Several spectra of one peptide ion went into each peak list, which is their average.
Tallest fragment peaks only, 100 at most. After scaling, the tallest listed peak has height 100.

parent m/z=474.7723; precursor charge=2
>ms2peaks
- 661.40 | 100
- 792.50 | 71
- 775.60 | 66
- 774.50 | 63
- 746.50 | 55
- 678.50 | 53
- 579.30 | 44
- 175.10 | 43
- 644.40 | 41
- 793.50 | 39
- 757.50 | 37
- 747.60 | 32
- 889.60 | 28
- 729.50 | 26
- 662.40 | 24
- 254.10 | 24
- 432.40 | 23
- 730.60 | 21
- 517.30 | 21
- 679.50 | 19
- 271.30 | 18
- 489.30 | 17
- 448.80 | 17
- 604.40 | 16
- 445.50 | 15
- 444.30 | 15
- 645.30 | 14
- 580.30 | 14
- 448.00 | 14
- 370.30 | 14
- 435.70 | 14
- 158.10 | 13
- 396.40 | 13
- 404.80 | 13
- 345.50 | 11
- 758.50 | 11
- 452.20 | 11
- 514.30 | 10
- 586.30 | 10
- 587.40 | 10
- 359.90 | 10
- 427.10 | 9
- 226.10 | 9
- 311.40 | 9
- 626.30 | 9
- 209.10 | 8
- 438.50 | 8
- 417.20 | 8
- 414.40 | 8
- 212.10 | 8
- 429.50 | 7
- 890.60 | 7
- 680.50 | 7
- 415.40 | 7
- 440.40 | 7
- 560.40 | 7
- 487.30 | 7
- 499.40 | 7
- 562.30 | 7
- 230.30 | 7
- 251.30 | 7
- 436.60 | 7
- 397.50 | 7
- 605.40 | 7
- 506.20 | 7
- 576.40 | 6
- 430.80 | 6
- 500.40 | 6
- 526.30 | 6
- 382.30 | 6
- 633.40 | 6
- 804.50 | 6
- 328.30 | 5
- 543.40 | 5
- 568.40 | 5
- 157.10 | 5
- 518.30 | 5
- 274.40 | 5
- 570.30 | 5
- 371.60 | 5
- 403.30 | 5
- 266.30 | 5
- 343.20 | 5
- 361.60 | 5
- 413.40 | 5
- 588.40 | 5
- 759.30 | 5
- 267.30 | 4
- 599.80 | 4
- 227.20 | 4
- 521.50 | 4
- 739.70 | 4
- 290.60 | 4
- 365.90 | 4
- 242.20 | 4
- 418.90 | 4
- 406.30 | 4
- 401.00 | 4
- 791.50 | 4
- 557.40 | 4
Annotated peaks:
ion	m/z
y1+ +R	175.10
y4+ +SGI	432.40
y5+ +F	579.30
y6+ +V	678.50
y7+ +N	792.50
b2+ +RN	271.30
b3+ +V	370.30
b4+ +F	517.30
b5+ +S	604.40
b6+ +G	661.40
b7+ +I	774.50
y3-NH3+	328.30
y4-H2O+	414.40
b2-NH3+	254.10
b4-H2O+	499.40
b5-H2O+	586.30
b6-NH3+	644.40
b7-NH3+	757.50
a5+	576.40
a6+	633.40
b4+ isotope	518.30
y5+ isotope	580.30
b5+ isotope	605.40
b6-NH3+ isotope	645.30
b6+ isotope	662.40
y6+ isotope	679.50
b7-NH3+ isotope	758.50
y7+ isotope	793.50
Rank 1: RNVFSGIR [near certain]
Modifications: none | Calculated monoisotopic mass: 947.5301 Da | Share of listed intensity explained: 51% | Backbone bonds with an ion: 7 of 7 | Protein match: Methionine--tRNA ligase (metG, P00959) | Location: 610-617 | Protein's organism: Escherichia coli | Residues whose order the peaks leave open: none

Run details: The sample originates from Escherichia coli. Ions fragmented via CID. Fragments were measured at unit resolution, so match them within 0.5 m/z.